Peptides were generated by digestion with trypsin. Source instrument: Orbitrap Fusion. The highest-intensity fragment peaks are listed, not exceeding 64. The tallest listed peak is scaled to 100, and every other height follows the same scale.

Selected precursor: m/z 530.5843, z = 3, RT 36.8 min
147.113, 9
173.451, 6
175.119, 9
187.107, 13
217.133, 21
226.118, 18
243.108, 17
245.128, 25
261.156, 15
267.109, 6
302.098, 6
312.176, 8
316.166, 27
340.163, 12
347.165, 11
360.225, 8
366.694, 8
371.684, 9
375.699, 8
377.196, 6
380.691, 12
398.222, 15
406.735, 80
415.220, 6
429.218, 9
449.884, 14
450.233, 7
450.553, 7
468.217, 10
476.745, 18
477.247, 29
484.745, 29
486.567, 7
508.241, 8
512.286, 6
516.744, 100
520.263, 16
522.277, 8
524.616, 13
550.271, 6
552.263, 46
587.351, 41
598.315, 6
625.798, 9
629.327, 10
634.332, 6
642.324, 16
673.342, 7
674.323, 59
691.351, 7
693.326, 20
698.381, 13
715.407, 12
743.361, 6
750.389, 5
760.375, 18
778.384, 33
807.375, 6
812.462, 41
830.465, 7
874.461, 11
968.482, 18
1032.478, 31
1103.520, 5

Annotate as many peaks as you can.
175.119: y1; 312.176: y2; 693.326: y5; 347.165: y5^2; 807.375: y6; 468.217: y8^2; 1032.478: y9; 516.744: y9^2; 1103.520: y10; 552.263: y10^2; 625.798: y11^2; 674.323: y12^2; 449.884: y12^3; 243.108: b3; 340.163: b4; 629.327: y5-CH4SO; 968.482: y9-CH4SO; 484.745: y9-CH4SO^2; 520.263: y10-CH4SO^2; 642.324: y12-CH4SO^2; 226.118: int. APG; 316.166: int. PFA

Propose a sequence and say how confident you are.
GGQPFAPGANPM[Oxidation]HHR
Conf.: 0.99
Other contenders: none